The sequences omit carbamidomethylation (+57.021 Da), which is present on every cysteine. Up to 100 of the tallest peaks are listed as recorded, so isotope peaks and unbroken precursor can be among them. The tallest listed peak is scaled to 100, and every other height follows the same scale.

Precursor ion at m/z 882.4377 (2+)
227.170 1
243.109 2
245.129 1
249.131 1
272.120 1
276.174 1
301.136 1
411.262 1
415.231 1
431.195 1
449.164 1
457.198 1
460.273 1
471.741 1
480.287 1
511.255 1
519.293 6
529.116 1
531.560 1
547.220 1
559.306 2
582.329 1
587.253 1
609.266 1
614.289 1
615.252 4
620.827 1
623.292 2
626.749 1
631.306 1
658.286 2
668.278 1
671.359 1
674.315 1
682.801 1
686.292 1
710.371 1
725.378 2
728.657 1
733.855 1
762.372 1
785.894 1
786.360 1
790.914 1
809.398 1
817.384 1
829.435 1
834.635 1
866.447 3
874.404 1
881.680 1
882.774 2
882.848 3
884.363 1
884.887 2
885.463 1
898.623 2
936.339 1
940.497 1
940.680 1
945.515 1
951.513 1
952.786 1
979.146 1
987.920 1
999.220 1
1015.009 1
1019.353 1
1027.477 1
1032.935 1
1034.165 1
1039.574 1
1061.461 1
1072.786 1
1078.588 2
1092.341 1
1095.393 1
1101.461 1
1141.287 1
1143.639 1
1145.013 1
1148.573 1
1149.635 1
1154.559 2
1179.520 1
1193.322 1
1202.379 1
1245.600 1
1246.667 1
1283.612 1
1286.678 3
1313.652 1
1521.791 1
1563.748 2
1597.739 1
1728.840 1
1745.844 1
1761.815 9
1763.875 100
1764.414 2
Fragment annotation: 519.293 [y4] | 866.447 [y7 +EFA] | 1078.588 [y9 +IV] | 1149.635 [y10 +A] | 1286.678 [y11 +H] | 725.378 [y12 2+ +Y] | 615.252 [b5] | 686.292 [b6 +A] | 1027.477 [b9 +IVE] | 1245.600 [b11 +FA] | 623.292 [b11 2+] | 809.398 [b14 2+ +PFQ] | 668.278 [b6-H2O] | 614.289 [b11-H2O 2+] | 587.253 [a5] | 1763.875 [prec]
Proposed sequence: GQEYHAIVEFAPFQK
Reliability: very likely
Formula: C83H118N20O23 | Calculated monoisotopic mass: 1762.8679 Da | Mass error: -4.0 ppm | Share of listed intensity explained: 57% | Cleavages seen: 8 of 14 | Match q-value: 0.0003 | Protein match: UPF3 regulator of nonsense transcripts homolog B (yeast) (Upf3b, Q3ULL6) | Position in protein: 124-138 | Protein's organism: Mus musculus | Neutral mass: 1762.861 Da | Stretches of unproven order: G1-E3, I7-V8, F10-A11, P12-Q14

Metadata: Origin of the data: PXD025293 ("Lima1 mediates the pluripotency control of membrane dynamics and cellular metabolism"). Species of origin: Mus musculus. Experimental condition: treatment: proximity-dependent biotinylation of Lima1 interactors; extract: anti-biotin antibody enrichment of biotinylated peptides. Proteolysis: trypsin. The peptides were measured on timsTOF Pro. Processing: isotope clusters collapsed and converted to charge 1; other peaks left as measured.